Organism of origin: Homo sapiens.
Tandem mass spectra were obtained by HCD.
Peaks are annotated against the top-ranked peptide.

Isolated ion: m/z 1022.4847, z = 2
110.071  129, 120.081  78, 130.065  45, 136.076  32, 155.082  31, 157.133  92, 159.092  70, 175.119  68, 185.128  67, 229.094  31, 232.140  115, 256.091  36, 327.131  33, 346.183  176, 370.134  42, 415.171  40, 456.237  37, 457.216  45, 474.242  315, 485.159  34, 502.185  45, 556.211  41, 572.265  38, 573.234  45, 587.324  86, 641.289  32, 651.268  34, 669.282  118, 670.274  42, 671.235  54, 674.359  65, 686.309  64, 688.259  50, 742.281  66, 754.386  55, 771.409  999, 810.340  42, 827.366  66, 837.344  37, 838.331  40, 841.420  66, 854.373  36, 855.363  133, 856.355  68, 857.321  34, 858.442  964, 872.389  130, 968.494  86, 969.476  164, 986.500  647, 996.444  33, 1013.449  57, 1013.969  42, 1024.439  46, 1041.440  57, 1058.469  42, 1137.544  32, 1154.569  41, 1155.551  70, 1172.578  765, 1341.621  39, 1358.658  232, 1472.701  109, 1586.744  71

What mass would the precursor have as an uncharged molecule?
Multiplying (m/z − 1.00728) by 2 gives a neutral mass of 2042.955 Da.

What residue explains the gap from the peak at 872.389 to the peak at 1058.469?
Taking the difference yields 186.080, in agreement with tryptophan (W), residue mass 186.079.

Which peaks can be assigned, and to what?
y(1)+ +R: 175.12
y(2)+ +G: 232.14
y(3)+ +N: 346.18
y(4)+ +Q: 474.24
y(5)+ +I: 587.32
y(6)+ +S: 674.36
y(7)+ +P: 771.41
y(8)+ +S: 858.44
y(9)+ +Q: 986.50
y(10)+ +W: 1172.58
y(11)+ +W: 1358.66
y(12)+ +N: 1472.70
y(13)+ +N: 1586.74
b(2)+ +AI: 185.13
b(6)+: 572.27
b(7)+ +N: 686.31
b(8)+ +W: 872.39
b(9)+ +W: 1058.47
y(4)-NH3+: 457.22
y(7)-NH3+: 754.39
y(8)-NH3+: 841.42
y(9)-H2O+: 968.49
y(9)-NH3+: 969.48
y(10)-H2O+: 1154.57
y(10)-NH3+: 1155.55
y(11)-NH3+: 1341.62
b(7)-NH3+: 669.28
b(8)-H2O+: 854.37
b(8)-NH3+: 855.36
b(9)-NH3+: 1041.44
a(2)+: 157.13
precursor-NH3++: 1013.97
internal NN: 229.09
internal NNW: 415.17
imm. W: 159.09

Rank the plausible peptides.
AIDGTNNWWQSPSIQNGR
Certainty: secure

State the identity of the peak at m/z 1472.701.
At m/z 1472.701 the ion is y(12)+, which denotes the last 12 residues (NWWQSPSIQNGR), charge 1+.

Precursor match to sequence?
The calculated m/z equals 1022.4852; accordingly, the error equals -0.5 ppm.

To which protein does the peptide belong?
Laminin subunit alpha-1 (LAMA1, P25391), residues 85 to 102.